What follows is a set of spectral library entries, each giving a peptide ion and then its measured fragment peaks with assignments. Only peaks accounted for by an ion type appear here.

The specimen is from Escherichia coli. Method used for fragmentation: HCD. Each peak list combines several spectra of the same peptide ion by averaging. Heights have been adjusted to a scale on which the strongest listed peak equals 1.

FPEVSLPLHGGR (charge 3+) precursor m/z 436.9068
```
935.542 0.07 <y9>
836.474 0.25 <y8>
749.441 0.07 <y7>
636.357 0.79 <y6>
623.341 0.10 <internal-PEVSLP>
539.305 0.12 <y5>
532.797 0.08 <y10^2+>
523.791 0.07 <y10-18^2+>
468.275 0.14 <y9^2+>
455.227 0.08 <b4-18>
426.221 0.39 <y4>
418.741 0.09 <y8^2+>
387.884 0.41 <y11^3+>
375.225 0.10 <y7^2+>
326.171 0.12 <internal-PEV>
318.682 0.47 <y6^2+>
316.150 0.06 <internal-EVS>
298.140 0.11 <internal-EVS-18>
289.162 0.32 <y3>
245.128 0.08 <b2>
229.117 0.07 <internal-EV>
227.102 0.37 <internal-PE>
217.133 0.13 <a2>
213.614 0.30 <y4^2+>
201.123 0.25 <internal-SL>
199.108 0.25 <internal-PE-28>
183.113 0.06 <internal-SL-18>
175.119 0.15 <y1>
173.128 0.11 <internal-SL-28>
120.081 1.00 <immonium F>
110.072 0.32 <immonium H>
```
ID confidence: almost certain